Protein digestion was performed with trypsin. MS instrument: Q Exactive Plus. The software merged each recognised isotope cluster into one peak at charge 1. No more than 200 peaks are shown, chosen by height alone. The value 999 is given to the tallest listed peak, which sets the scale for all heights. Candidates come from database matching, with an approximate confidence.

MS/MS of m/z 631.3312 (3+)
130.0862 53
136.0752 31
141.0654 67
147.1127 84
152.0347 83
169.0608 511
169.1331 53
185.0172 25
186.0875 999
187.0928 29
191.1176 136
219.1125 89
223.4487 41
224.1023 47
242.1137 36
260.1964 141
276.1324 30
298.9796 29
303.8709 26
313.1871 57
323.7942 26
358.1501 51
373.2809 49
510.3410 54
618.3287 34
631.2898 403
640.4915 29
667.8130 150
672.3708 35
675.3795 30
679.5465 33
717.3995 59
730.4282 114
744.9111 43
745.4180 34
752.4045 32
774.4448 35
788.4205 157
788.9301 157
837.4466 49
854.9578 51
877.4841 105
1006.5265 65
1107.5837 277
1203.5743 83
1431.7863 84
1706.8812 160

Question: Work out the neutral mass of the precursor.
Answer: Mass (neutral) 1890.972 Da, computed as (m/z − 1.00728) × 3.

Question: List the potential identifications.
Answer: GQMSGPVKTEFGYHIIK
Probability: 0.99

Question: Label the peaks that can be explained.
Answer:
ion	m/z
y1	147.1127
y2	260.1964
y3	373.2809
y4	510.3410
y6	730.4282
y7	877.4841
y8	1006.5265
y9	1107.5837
y12	1431.7863
y13 2+	744.9111
y14 2+	788.4205
y15	1706.8812
b2	186.0875
y1-NH3	130.0862
b2-NH3	169.0608
int(SGP-H2O)	224.1023
int(SGP)	242.1137
int(GYH)	358.1501
Y immonium	136.0752
b2 iso1	187.0928
y13 2+ iso1	745.4180

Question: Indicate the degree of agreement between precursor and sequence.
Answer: Against the calculated m/z of 631.3293, the error is +2.9 ppm.